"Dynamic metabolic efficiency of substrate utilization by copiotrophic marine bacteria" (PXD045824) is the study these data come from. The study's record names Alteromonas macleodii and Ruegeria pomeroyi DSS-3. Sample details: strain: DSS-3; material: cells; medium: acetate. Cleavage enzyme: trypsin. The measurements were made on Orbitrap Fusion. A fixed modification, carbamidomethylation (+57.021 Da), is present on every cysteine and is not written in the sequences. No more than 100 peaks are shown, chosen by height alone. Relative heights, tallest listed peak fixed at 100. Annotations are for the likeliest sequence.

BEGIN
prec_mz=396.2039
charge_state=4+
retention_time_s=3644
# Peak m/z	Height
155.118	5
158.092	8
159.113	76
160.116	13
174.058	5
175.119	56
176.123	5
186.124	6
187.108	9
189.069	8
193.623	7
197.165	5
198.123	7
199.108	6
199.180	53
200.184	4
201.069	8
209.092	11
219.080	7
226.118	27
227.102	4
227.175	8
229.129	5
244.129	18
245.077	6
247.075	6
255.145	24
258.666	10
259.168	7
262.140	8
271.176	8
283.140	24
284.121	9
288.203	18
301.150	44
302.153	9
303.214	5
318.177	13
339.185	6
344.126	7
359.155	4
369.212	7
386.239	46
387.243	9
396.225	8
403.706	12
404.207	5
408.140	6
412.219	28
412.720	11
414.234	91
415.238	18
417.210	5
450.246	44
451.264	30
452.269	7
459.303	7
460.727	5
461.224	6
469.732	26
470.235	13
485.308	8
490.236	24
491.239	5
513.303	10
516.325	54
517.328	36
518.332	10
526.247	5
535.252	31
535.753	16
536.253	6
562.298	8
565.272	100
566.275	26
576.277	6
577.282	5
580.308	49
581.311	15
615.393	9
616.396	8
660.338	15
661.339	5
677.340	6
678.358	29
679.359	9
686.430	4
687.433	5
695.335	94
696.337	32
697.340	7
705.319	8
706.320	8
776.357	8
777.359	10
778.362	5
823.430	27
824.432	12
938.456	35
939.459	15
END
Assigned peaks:
y1: 175.119
y2: 288.203
y3: 451.264
y4: 580.308
y5: 695.335
y6: 823.430
y6²⁺: 412.219
y7: 938.456
y7²⁺: 469.732
y8²⁺: 535.252
b2: 186.124
b3: 301.150
b4: 414.234
b5: 513.303
y1-NH3: 158.092
y2-NH3: 271.176
y4-H2O: 562.298
y6-NH3²⁺: 403.706
y7-H2O²⁺: 460.727
y8-H2O²⁺: 526.247
y9-NH3²⁺: 576.277
b3-H2O: 283.140
b3-NH3: 284.121
b4-NH3²⁺: 199.108
a4: 386.239
a5: 485.308
internal MD-CO: 219.080
internal DE: 245.077
internal MD: 247.075
internal DKD: 359.155
internal DEY: 408.140
y1 iso1: 176.123
b3 iso1: 302.153
a4 iso1: 387.243
y6-NH3²⁺ iso1: 404.207
y6²⁺ iso1: 412.720
b4 iso1: 415.238
y3 iso1: 452.269
y7-H2O²⁺ iso1: 461.224
y7²⁺ iso1: 470.235
y8²⁺ iso1: 535.753
y8²⁺ iso2: 536.253
y4 iso1: 581.311
y5 iso1: 696.337
y5 iso2: 697.340
y6 iso1: 824.432
y7 iso1: 939.459
First choice: KGDIVMDKDEYIR - 0.99
Modified residues: none | Chemical formula: C68H112N18O23S | Monoisotopic mass: 1580.7868 Da | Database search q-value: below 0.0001 | Organism: Ruegeria pomeroyi
Probable second peptide in the scan: SVGGDKFAEAVGGVKR [z=4] - b2 187.108, b3 244.129, y2 303.214, y4 459.303, y5 516.325, y6 615.393, y7 686.430